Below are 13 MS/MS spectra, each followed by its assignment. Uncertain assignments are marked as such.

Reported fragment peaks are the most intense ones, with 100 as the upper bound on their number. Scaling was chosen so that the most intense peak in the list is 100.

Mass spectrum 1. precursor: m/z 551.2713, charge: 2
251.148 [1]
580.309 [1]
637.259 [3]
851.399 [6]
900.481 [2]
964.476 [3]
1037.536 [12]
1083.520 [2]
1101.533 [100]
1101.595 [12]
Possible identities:
  HLK[hydroxyisobutyryl]DEM[Oxidation]AR | uncertain
Precursor neutral mass: 1100.528 Da
Fragment ions:
1101.53: parent
851.40: y6
964.48: y7
637.26: y5
900.48: y7-CH4SO
251.15: b2
580.31: b4

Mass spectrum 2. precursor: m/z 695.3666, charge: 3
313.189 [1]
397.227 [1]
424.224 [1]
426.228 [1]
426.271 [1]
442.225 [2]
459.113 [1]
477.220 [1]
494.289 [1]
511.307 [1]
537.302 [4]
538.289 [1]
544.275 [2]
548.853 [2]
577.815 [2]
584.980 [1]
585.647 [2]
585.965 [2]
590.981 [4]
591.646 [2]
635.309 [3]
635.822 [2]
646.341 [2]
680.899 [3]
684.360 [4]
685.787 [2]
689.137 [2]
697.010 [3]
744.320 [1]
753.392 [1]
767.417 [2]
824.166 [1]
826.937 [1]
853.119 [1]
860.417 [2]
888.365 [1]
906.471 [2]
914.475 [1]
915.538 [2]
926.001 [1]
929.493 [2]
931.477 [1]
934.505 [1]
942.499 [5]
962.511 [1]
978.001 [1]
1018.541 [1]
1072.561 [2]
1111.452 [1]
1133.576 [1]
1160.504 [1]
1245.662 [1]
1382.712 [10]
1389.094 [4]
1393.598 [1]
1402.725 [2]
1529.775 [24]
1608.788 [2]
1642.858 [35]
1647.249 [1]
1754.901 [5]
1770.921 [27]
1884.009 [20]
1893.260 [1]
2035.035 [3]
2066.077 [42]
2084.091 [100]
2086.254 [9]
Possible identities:
  EALQLFIHNK[hydroxyisobutyryl]EVYHEK | outside chance
Precursor neutral mass: 2083.078 Da
Fragment ions:
2084.09: parent
1642.86: y12
1770.92: y13
1529.78: y11
1884.01: y14
1382.71: y10
942.50: y14^2
537.30: b5-H2O
684.36: b6-H2O
590.98: y13^3
635.31: y9^2
442.23: b4
1018.54: y7
538.29: b5-NH3
426.27: int ALQL
313.19: int ALQ
934.51: b8-H2O
424.22: b4-H2O

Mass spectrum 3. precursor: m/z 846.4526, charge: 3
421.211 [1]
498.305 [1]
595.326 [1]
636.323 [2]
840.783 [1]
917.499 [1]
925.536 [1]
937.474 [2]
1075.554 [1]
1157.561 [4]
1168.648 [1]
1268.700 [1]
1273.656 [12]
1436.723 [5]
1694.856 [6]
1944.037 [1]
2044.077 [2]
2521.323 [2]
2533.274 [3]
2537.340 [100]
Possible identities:
  VGSHITGGDIYGIVNENSLIK[hydroxyisobutyryl]HK | uncertain
Precursor neutral mass: 2536.336 Da
Fragment ions:
2537.34: parent
1157.56: b12
2044.08: y18
937.47: b10
498.31: y3
1168.65: y9
840.78: parent-NH3^3
925.54: y7
595.33: b6

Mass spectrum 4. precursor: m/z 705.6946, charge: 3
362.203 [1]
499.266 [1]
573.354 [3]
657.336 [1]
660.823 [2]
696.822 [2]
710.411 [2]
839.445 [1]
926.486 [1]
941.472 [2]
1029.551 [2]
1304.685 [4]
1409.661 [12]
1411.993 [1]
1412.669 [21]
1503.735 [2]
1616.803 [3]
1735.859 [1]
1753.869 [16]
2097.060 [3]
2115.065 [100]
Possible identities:
  FK[hydroxyisobutyryl]HLEEAFTSEHWLVR | probable
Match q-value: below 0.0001 | Precursor neutral mass: 2114.062 Da
Fragment ions:
2115.07: parent
1753.87: y14
1616.80: y13
573.35: y4
1503.74: y12
941.47: b7
710.41: y5
499.27: b3
926.49: y7
839.45: y6
362.20: b2
1735.86: y14-H2O

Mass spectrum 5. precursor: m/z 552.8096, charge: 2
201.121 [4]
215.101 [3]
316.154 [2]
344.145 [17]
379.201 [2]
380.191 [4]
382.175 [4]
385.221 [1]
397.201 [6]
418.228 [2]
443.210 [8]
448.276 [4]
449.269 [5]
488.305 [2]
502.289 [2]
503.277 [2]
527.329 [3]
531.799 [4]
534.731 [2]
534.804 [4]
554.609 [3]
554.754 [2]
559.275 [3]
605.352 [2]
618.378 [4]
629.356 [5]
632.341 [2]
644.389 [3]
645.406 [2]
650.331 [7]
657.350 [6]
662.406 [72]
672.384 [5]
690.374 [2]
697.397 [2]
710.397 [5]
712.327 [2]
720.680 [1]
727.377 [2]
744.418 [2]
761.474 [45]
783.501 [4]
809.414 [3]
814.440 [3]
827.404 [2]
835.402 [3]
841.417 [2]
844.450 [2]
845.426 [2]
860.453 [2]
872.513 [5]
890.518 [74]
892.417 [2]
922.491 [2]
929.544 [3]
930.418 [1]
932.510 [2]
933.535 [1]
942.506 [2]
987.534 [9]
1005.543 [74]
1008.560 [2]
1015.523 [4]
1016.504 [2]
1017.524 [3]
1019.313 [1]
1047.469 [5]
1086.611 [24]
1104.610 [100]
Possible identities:
  VDEVK[hydroxyisobutyryl]STIK | probable
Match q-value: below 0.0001 | Precursor neutral mass: 1103.605 Da
Fragment ions:
1104.61: parent
1005.54: y8
890.52: y7
662.41: y5
761.47: y6
344.15: b3
987.53: y8-H2O
443.21: b4
657.35: b5
872.51: y7-H2O
448.28: y4
215.10: b2
644.39: y5-H2O
503.28: y8^2
827.40: b7-H2O
845.43: b7
502.29: int VK[hydroxyisobutyryl]ST
316.15: a3

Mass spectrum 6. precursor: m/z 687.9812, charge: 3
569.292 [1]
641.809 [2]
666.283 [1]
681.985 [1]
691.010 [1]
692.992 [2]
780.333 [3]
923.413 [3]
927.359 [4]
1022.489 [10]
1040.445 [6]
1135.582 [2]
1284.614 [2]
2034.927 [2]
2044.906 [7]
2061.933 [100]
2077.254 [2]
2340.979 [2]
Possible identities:
  AHEHIFGMVLM[Oxidation]NDW[Dioxidation]SAR | outside chance
Precursor neutral mass: 2060.922 Da
Fragment ions:
2061.93: parent
1022.49: b9
1040.45: y8
927.36: y7
780.33: y6
923.41: b8
641.81: b11^2
1135.58: b10
666.28: y5
681.99: parent-H2O^3

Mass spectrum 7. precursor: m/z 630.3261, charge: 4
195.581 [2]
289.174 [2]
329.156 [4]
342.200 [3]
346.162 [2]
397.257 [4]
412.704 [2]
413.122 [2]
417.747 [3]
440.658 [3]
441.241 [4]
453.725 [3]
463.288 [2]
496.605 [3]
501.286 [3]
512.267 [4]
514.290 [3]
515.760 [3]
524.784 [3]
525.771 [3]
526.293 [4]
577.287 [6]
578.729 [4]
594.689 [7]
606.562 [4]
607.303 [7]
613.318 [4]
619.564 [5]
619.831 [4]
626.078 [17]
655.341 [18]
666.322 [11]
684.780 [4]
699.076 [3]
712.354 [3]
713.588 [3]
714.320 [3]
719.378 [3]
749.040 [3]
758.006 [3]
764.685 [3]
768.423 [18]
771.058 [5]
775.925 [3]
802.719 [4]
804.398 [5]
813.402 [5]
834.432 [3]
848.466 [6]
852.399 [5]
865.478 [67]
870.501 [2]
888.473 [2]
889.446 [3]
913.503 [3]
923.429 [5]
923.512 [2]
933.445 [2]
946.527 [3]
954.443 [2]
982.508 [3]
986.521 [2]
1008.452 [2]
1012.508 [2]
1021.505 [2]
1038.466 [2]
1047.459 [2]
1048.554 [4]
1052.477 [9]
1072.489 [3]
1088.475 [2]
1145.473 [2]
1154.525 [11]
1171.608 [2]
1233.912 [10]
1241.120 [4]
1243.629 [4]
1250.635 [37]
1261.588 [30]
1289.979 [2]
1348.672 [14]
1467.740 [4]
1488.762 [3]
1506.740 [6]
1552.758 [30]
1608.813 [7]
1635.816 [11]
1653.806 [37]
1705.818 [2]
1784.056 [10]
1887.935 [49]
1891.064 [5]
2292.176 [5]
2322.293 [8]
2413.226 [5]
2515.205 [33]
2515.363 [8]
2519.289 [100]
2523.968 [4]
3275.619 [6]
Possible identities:
  AHQDK[hydroxyisobutyryl]WAEKPAFGTPLEEHLK | probable
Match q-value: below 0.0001 | Precursor neutral mass: 2517.275 Da
Fragment ions:
865.48: y7
1653.81: b14
1552.76: b13
768.42: y6
655.34: y5
1348.67: b11
666.32: b5
1052.48: b8
852.40: b6
923.43: b7
2292.18: y19-H2O
526.29: y4
397.26: y3

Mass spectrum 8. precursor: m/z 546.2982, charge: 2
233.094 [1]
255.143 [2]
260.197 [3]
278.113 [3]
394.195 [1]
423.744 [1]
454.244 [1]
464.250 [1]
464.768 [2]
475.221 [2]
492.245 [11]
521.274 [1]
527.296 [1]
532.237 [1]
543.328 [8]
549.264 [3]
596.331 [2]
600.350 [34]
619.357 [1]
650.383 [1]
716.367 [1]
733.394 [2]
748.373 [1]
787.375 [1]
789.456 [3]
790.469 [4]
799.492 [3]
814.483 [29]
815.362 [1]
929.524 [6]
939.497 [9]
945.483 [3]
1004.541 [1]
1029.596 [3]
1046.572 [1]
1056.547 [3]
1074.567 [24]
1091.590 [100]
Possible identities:
  YNK[hydroxyisobutyryl]GPWLK | probable
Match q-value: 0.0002 | Precursor neutral mass: 1090.582 Da
Fragment ions:
1091.59: parent
600.35: y5
814.48: y6
492.25: b3
543.33: y4
278.11: b2
945.48: b7
549.26: b4
260.20: y2
475.22: b3-NH3
464.77: y7^2
532.24: b4-NH3
464.25: a3
521.27: a4
454.24: int GPWL

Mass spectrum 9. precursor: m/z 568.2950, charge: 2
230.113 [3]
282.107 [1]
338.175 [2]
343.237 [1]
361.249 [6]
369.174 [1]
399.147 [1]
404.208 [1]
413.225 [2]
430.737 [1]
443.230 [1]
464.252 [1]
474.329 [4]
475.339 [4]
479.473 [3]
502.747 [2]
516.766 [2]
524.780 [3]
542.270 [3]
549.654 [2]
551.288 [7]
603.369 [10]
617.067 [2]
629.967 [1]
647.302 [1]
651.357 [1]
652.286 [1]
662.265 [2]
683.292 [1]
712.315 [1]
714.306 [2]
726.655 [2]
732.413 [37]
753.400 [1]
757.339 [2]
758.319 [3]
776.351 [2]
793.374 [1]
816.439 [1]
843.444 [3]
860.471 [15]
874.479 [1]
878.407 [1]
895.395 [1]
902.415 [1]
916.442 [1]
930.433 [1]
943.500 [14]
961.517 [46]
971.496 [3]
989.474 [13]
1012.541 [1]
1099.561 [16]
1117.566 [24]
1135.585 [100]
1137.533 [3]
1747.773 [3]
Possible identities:
  SSTQEEIK[hydroxyisobutyryl]K | favoured
  SSTQEEIKK[hydroxyisobutyryl] | outside chance
Precursor neutral mass: 1134.575 Da
Fragment ions for the first candidate:
1135.59: parent
961.52: y7
732.41: y5
860.47: y6
943.50: y7-H2O
989.47: b8
603.37: y4
361.25: y2
474.33: y3
843.44: y6-NH3
524.78: y8^2
758.32: b7-NH3
230.11: int TQ
662.27: b6
757.34: b7-H2O
430.74: y6^2
343.24: y2-H2O

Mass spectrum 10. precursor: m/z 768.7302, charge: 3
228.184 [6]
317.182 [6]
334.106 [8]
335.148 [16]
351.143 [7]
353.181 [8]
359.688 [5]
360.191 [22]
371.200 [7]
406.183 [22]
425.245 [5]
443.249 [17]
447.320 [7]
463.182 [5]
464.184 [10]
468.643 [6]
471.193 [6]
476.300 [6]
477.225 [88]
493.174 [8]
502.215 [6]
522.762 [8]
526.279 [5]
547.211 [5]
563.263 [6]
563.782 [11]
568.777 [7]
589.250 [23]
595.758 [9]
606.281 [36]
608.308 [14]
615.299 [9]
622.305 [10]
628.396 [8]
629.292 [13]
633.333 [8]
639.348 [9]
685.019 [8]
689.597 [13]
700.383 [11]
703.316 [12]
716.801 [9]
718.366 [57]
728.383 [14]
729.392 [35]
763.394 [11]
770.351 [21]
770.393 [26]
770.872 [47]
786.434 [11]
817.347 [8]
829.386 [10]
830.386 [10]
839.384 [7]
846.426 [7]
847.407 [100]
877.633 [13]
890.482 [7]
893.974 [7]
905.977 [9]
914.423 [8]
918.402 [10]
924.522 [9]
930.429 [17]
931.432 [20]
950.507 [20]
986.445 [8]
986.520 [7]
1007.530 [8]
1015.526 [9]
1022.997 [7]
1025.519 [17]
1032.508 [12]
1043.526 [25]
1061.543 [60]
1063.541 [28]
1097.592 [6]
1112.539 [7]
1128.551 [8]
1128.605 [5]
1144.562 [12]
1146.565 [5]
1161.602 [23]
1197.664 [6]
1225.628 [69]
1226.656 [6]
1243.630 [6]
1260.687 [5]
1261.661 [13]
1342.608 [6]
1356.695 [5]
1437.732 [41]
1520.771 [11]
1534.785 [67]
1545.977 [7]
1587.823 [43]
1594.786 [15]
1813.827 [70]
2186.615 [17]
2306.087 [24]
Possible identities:
  LISEEGVDSLTVK[hydroxyisobutyryl]ELQAAC[Carbamidomethyl]R | probable
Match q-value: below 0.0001 | Precursor neutral mass: 2303.169 Da
Fragment ions:
847.41: y7
477.23: y4
1225.63: b12-H2O
1061.54: y8
718.37: y6
729.39: b13^2
1043.53: b10
406.18: y3
443.25: b4
930.43: b9
1025.52: b10-H2O
335.15: y2
728.38: b7
1261.66: y10
1144.56: b11
700.38: a7
830.39: y7-NH3
829.39: y7-H2O
1015.53: a10
905.98: b16-NH3^2
522.76: y8-NH3^2
1243.63: b12
359.69: y6^2
425.25: b4-H2O

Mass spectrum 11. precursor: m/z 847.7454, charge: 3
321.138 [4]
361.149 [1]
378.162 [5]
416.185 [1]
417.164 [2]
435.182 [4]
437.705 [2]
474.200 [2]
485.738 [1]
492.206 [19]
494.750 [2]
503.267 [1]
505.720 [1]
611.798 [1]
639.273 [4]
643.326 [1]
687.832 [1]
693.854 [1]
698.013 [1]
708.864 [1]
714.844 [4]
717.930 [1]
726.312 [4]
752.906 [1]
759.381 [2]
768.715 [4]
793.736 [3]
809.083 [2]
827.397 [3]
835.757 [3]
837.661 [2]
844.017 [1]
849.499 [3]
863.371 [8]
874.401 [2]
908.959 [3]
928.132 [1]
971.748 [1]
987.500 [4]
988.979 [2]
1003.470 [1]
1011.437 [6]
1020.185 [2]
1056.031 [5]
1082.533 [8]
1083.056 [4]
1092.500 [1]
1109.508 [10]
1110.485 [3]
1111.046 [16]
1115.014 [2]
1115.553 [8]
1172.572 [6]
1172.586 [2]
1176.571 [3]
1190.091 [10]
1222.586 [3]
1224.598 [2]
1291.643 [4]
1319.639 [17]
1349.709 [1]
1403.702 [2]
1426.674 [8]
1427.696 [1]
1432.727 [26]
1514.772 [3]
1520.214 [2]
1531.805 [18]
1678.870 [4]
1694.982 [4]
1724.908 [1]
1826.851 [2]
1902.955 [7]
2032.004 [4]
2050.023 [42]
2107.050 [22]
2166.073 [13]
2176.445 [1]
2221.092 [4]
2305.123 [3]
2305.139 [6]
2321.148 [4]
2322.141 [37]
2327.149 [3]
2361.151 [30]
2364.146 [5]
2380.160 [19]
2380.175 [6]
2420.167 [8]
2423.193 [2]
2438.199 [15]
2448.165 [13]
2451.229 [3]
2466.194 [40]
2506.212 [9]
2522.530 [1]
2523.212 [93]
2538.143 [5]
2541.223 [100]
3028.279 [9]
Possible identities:
  KLADQC[Carbamidomethyl]TGLQGFLVFHSFGGGTGSG | secure
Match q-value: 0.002 | Precursor neutral mass: 2540.214 Da
Fragment ions:
2541.22: parent
2050.02: b18
2466.19: b24
2322.14: b22
2361.15: b23-H2O
1432.73: b13
2107.05: b19
492.21: y7
1531.81: b14
1319.64: b12
1111.05: b21^2
2438.20: a24
2448.17: b24-H2O
1190.09: b23^2
1109.51: y12
863.37: y10
1426.67: y15
1115.55: b10
1082.53: b20^2
1902.96: b17
1172.57: b11
378.16: y5
435.18: y6
1678.87: b15
987.50: b9
321.14: y4
1291.64: a12
2221.09: b21
726.31: y9
2032.00: b18-H2O
639.27: y8
1222.59: y13
1514.77: b14-NH3
2305.12: b22-NH3
437.71: b8^2
1224.60: b24-H2O^2
874.40: b8
474.20: y7-H2O
1115.01: y22^2
611.80: y13^2
485.74: b9-NH3^2
505.72: y11^2

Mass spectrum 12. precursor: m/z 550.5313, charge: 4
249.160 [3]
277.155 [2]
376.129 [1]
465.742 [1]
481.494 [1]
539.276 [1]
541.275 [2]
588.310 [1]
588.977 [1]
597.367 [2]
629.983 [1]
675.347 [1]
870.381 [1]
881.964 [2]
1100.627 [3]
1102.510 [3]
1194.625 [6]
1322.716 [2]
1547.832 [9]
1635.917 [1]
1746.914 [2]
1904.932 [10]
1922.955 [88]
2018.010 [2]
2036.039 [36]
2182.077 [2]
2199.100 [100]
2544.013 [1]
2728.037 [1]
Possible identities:
  YLC[Carbamidomethyl]NTPQKPNDRDHK[hydroxyisobutyryl]VK | outside chance
Precursor neutral mass: 2198.096 Da
Fragment ions:
2199.10: parent
1922.96: y15
2036.04: y16
1904.93: y15-H2O
1547.83: y12
1194.63: y9
249.16: a2
277.16: b2
2018.01: y16-H2O
1322.72: y10
597.37: y4
881.96: y14^2
588.31: y14^3
481.49: y15^4
376.13: int C[Carbamidomethyl]NT

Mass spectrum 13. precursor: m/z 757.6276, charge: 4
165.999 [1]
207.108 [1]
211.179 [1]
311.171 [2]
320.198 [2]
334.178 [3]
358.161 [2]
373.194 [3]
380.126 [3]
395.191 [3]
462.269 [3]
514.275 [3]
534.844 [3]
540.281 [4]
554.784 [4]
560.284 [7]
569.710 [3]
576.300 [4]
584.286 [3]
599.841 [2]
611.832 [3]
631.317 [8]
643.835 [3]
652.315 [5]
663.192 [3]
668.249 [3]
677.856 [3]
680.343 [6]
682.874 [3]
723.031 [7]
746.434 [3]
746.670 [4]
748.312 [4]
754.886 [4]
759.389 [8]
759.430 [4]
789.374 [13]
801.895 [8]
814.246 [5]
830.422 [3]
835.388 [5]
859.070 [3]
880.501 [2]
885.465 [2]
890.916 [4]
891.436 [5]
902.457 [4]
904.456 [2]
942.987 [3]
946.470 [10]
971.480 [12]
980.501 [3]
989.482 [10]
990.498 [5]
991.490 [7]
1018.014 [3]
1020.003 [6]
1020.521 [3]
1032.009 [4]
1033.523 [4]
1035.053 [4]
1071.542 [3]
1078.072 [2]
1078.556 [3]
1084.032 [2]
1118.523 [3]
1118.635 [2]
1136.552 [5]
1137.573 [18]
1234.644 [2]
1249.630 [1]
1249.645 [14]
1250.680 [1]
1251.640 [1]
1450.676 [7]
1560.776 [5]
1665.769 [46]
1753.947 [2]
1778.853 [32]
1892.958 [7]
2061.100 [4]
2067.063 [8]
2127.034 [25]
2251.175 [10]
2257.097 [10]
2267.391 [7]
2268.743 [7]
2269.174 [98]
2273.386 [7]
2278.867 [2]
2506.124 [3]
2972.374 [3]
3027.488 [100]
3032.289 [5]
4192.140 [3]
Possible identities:
  KPVEGYDISFLITNFHTEQM[Oxidation]YK[hydroxyisobutyryl]HK | outside chance
  KPVEGYDISFLITNFHTEQM[Oxidation]YKHK[hydroxyisobutyryl] | outside chance
Precursor neutral mass: 3026.481 Da
Fragment ions for the first candidate:
3027.49: parent
1665.77: y12
1778.85: y13
1249.65: b11
789.37: b7
971.48: b9-H2O
946.47: y14^2
989.48: b9
631.32: y14^3
1450.68: y10
680.34: y15^3
1020.00: y15^2
1560.78: b14-NH3
1136.55: b10
652.32: y9^2
902.46: b8
395.19: b7^2

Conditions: Sampled organism(s): Mus musculus. The study asks whether protein lactylation drives the transition from acute kidney injury to chronic kidney disease in mice. Severe and moderate ischemic AKI models (35 or 25 min bilateral renal ischemia) were compared, and the lactylome of kidney tissue was profiled over time after injury. Proteolysis: trypsin. Acquisition was done on timsTOF Pro. Fragment m/z values are singly charged equivalents where a charge could be assigned, and as recorded otherwise.